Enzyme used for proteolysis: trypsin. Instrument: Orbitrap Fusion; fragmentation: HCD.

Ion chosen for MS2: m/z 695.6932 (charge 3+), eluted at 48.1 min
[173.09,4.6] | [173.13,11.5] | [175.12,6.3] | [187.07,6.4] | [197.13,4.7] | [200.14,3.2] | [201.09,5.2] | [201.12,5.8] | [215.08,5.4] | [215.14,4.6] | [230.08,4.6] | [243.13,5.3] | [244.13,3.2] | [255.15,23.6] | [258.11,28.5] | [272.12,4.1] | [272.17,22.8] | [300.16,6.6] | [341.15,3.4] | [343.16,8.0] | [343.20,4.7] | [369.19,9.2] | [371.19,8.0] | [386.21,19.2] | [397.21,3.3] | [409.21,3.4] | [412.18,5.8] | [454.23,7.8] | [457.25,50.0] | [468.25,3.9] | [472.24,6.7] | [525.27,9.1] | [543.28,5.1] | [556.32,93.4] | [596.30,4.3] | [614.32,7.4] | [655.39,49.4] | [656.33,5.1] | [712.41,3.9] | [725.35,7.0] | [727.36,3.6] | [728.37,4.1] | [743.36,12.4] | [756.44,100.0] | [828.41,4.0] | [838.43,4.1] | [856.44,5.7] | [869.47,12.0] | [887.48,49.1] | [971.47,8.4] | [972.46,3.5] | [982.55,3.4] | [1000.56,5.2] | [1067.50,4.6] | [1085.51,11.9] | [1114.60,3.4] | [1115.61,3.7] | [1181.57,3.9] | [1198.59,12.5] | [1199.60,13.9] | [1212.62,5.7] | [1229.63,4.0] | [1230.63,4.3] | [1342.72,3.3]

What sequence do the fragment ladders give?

With a charge of 3+, the precursor at m/z 695.6932 amounts to 2084.058 Da as a neutral molecule.

y series, C-terminal end first, starting from the mass of water plus a proton (19.018):
y1 175.12: +156.10 = R
y2 272.17: +97.05 = P
y3 386.21: +114.04 = N
y4 457.25: +71.04 = A
y5 556.32: +99.07 = V
y6 655.39: +99.07 = V
y7 756.44: +101.05 = T
y8 887.48: +131.04 = M
y9 1000.56: +113.08 = L/I
y10 1114.60: +114.04 = N
y11 1229.63: +115.03 = D
y12 1342.72: +113.09 = L/I
Step from the last y ion to MH+: 742.35 = residues left unassigned

b series read N-terminus first; origin at a proton (1.007):
b 258.11: +257.10 = perhaps A + W, or E + Q (order unknown)
b 371.19: +113.08 = L/I
b 472.24: +101.05 = T
b 543.28: +71.04 = A
b 614.32: +71.04 = A
b 743.36: +129.04 = E
b 856.44: +113.08 = L/I
b 971.47: +115.03 = D
b 1085.51: +114.04 = N
b 1198.59: +113.08 = L/I

Reading, N- to C-terminus: <gap 257.10>LTAAELDNLMTVVANPR (unresolved stretches are given as masses). Each L may be isoleucine.

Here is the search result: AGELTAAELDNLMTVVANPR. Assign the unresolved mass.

The gap of 257.10 is AGE, calculated 257.101.
Calculated mass 2084.057 Da; observed 2084.058 Da.

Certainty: 99%
What each peak is: 756.44 -> y7; 556.32 -> y5; 457.25 -> y4; 655.39 -> y6; 887.48 -> y8; 258.11 -> b3; 255.15 -> y2-17; 272.17 -> y2; 386.21 -> y3; 1199.60 -> b12 M+1; 1198.59 -> b12; 743.36 -> b8; 869.47 -> y8-18; 1085.51 -> b11; 173.13 -> int(TV-28); 369.19 -> y3-17; 525.27 -> b6-18; 971.47 -> b10; 371.19 -> b4; 343.16 -> int(LDN); 454.23 -> b5-18; 614.32 -> b7; 725.35 -> b8-18; 472.24 -> b5; 300.16 -> int(GEL); 187.07 -> int(GE); 175.12 -> y1; 201.12 -> int(TV); 856.44 -> b9; 243.13 -> int(EL); 1000.56 -> y9; 201.09 -> int(AE); 543.28 -> b6; 343.20 -> a4; 197.13 -> int(LT-18); 215.14 -> int(LT); 173.09 -> int(TA); 230.08 -> int(DN); 1067.50 -> b11-18; 1230.63 -> y11 M+1; 596.30 -> b7-18; 838.43 -> b9-18; 272.12 -> int(AAE); 1229.63 -> y11; 1181.57 -> b12-17; 1115.61 -> y10 M+1; 982.55 -> y9-18; 1114.60 -> y10; 1342.72 -> y12; 244.13 -> int(TAA)